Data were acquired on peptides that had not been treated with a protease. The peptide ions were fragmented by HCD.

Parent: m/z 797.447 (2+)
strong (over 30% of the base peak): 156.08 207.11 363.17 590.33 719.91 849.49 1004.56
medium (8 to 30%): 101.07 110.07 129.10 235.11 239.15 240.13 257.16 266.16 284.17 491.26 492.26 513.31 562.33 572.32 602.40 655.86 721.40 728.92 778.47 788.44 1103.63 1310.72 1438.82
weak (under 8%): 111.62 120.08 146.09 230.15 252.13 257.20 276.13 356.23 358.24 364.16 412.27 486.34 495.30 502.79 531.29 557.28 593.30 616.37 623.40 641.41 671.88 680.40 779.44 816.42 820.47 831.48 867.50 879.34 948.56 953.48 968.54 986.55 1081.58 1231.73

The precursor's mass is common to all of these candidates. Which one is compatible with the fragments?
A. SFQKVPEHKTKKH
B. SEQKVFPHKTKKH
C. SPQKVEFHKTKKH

The answer is A.

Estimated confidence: near certain
Peak identities:
101.07: imm Q
110.07: imm H
120.08: imm F
156.08: y1
207.11: a2
230.15: internal KT
235.11: b2
257.16: internal QK
257.20: internal KK
266.16: y2-H2O
276.13: internal FQ
284.17: y2
356.23: internal QKV
358.24: internal KTK
363.17: b3
364.16: internal PEH
412.27: y3
486.34: internal KTKK
491.26: b4
492.26: internal PEHK
495.30: y4-H2O
502.79: y8^2
513.31: y4
562.33: a5
572.32: b5-H2O
590.33: b5
593.30: internal PEHKT
616.37: y10^2
623.40: y5-H2O
641.41: y5
655.86: b11^2
671.88: y11-NH3^2
680.40: y11^2
719.91: b12^2
721.40: internal PEHKTK
778.47: y6
788.44: parent-H2O^2
816.42: b7
953.48: b8
986.55: y8-H2O
1004.56: y8
1081.58: b9
1103.63: y9
1231.73: y10
1310.72: b11
1438.82: b12